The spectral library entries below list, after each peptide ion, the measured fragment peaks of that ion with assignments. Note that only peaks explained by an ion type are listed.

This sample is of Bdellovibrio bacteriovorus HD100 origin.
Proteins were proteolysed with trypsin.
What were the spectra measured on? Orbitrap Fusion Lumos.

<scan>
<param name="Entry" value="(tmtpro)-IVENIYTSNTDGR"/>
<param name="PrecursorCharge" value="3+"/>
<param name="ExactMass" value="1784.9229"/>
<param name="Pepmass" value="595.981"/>
<mz_values>136.075 175.119 226.082 232.140 244.093 265.118 305.214 347.166 390.304 418.298 448.213 517.365 545.229 562.256 632.263 646.409 649.288 732.332 732.459 733.310 750.335 760.451 845.542 873.536 895.387 913.400</mz_values>
<intensity_values>303 52 81 313 39 44 48 42 123 395 43 344 44 116 44 442 286 44 108 44 661 1000 55 197 77 485</intensity_values>
<label>"immonium Y" "y1" "int(EN-H2O)" "y2" "int(EN)" "int(YT)" "cleaved tag" "y3" "a1" "b1" "y4" "b2" "y5-NH3" "y5" "y6-NH3" "b3" "y6" "y7-H2O" "a4" "y7-NH3" "y7" "b4" "a5" "b5" "y8-H2O" "y8"</label>
</scan>
Reliability: 99%

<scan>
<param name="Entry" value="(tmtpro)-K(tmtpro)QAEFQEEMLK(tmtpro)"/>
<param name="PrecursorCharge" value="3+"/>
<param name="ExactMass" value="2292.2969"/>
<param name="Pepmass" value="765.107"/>
<mz_values>305.214 369.261 433.291 451.319 468.808 533.330 564.404 606.865 670.894 695.443 735.415 737.516 759.102 759.430 799.936 824.485 865.456 865.569 921.996 935.517 953.527 1081.587 1212.717 1228.651 1357.695 1428.742 1556.796 1598.866 1729.895</mz_values>
<intensity_values>252 148 193 1000 234 793 587 457 614 507 662 162 133 272 966 446 443 78 149 80 355 212 61 218 116 70 72 110 72</intensity_values>
<label>"cleaved tag" "b1++" "b2++" "y1" "b3++" "b4++" "y2" "b5++" "b6++" "y3" "b7++" "b1" "p-H2O+++" "p-NH3+++" "b8++" "y4" "b9++" "b2" "b10++" "y5-H2O" "y5" "y6" "b5" "y7" "y8" "y9" "y10" "b8" "b9"</label>
</scan>
Reliability: 99%